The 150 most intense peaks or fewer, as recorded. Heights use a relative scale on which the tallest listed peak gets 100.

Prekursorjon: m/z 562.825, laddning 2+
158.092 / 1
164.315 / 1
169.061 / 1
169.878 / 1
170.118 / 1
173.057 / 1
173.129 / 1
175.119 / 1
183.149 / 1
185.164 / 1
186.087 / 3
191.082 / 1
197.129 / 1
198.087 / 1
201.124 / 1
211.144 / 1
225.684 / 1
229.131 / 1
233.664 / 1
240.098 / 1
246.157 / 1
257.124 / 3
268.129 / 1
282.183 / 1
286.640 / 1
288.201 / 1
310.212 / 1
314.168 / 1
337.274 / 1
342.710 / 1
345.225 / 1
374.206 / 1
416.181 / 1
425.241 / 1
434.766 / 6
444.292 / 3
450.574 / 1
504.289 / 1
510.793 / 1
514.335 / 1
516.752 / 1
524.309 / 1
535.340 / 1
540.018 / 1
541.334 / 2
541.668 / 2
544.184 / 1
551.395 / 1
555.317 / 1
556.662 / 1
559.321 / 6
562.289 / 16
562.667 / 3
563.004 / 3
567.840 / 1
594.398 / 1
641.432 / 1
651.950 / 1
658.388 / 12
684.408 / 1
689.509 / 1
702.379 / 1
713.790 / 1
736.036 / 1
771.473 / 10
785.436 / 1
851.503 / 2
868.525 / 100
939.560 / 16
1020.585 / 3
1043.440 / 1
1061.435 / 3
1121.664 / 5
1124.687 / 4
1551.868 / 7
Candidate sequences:
- NAAPLVDVVAR (0.99)
Modified residues: none; Molecular formula: C49H85N15O15; Explained intensity: 72%; Bond coverage: 9 of 10; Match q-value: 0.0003; From protein: Nuclear pore complex protein Nup205 (LOC112281496, A0A2K1KP90); Species: Physcomitrium patens; Precursor neutral mass: 1123.635 Da; Stretches of unproven order: N1-A2
Fragment matches: 175.12 (y1) | 246.16 (y2) | 345.23 (y3) | 444.29 (y4) | 559.32 (y5) | 658.39 (y6) | 771.47 (y7) | 868.53 (y8) | 434.77 (y8^2+) | 939.56 (y9) | 186.09 (b2) | 257.12 (b3) | 851.50 (y8-17) | 169.06 (b2-17) | 240.10 (b3-17) | 158.09 (a2) | 229.13 (a3) | 183.15 (int PL-28) | 211.14 (int PL) | 282.18 (int APL) | 310.21 (int PLV) | 314.17 (int VDV) | 425.24 (int PLVD) | 524.31 (int PLVDV)

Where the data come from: Species: Physcomitrium patens. Proteolysis was carried out with trypsin. Acquisition was done on LTQ Orbitrap Velos.